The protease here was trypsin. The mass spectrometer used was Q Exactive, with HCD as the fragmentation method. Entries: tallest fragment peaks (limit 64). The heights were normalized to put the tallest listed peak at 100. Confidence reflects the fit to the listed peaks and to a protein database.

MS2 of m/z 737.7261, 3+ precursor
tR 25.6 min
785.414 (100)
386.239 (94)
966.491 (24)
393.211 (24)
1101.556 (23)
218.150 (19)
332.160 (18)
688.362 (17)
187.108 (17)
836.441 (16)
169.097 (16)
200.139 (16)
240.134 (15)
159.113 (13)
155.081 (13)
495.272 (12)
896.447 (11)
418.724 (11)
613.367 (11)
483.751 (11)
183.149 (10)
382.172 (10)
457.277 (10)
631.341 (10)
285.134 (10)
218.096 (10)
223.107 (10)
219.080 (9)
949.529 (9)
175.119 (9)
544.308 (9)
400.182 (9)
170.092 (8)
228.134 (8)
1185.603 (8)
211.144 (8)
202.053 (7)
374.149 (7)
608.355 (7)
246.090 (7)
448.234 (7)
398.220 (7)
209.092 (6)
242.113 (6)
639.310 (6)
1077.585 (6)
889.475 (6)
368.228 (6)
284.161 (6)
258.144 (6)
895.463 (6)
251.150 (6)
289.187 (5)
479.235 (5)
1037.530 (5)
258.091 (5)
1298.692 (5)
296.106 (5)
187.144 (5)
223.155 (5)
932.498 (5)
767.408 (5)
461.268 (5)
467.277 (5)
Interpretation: VSYPIFHINNIQPGSSAPAAK 0.99
Molecular formula: C101H155N27O29
Calculated monoisotopic mass: 2210.1484 Da
Mass error: +3.6 ppm
Matched intensity: 68%
Precursor neutral mass: 2210.156 Da
Peak annotations:
785.414 (100) (y9)
386.239 (94) (y4)
966.491 (24) (unknown)
393.211 (24) (y9^2)
1101.556 (23) (unknown)
218.150 (19) (y2)
332.160 (18) (b3-18)
688.362 (17) (y8)
187.108 (17) (b2)
836.441 (16) (unknown)
169.097 (16) (b2-18)
200.139 (16) (y2-18)
240.134 (15) (int APA)
159.113 (13) (a2)
155.081 (13) (int PG)
495.272 (12) (int PIFH)
896.447 (11) (y10-17)
418.724 (11) (unknown)
613.367 (11) (unknown)
483.751 (11) (unknown)
183.149 (10) (int PI-28)
382.172 (10) (unknown)
457.277 (10) (y5)
631.341 (10) (y7)
285.134 (10) (int FH)
218.096 (10) (unknown)
223.107 (10) (unknown)
219.080 (9) (unknown)
949.529 (9) (unknown)
175.119 (9) (unknown)
544.308 (9) (y6)
400.182 (9) (int PGSSA)
170.092 (8) (unknown)
228.134 (8) (int IN)
1185.603 (8) (b10)
211.144 (8) (int PI)
202.053 (7) (unknown)
374.149 (7) (unknown)
608.355 (7) (int PIFHI)
246.090 (7) (unknown)
448.234 (7) (y10-18^2)
398.220 (7) (int IFH)
209.092 (6) (unknown)
242.113 (6) (int PGS)
639.310 (6) (unknown)
1077.585 (6) (unknown)
889.475 (6) (unknown)
368.228 (6) (y4-18)
284.161 (6) (unknown)
258.144 (6) (unknown)
895.463 (6) (y10-18)
251.150 (6) (int HI)
289.187 (5) (y3)
479.235 (5) (int HINN)
1037.530 (5) (unknown)
258.091 (5) (unknown)
1298.692 (5) (b11)
296.106 (5) (unknown)
187.144 (5) (unknown)
223.155 (5) (int HI-28)
932.498 (5) (unknown)
767.408 (5) (y9-18)
461.268 (5) (unknown)
467.277 (5) (unknown)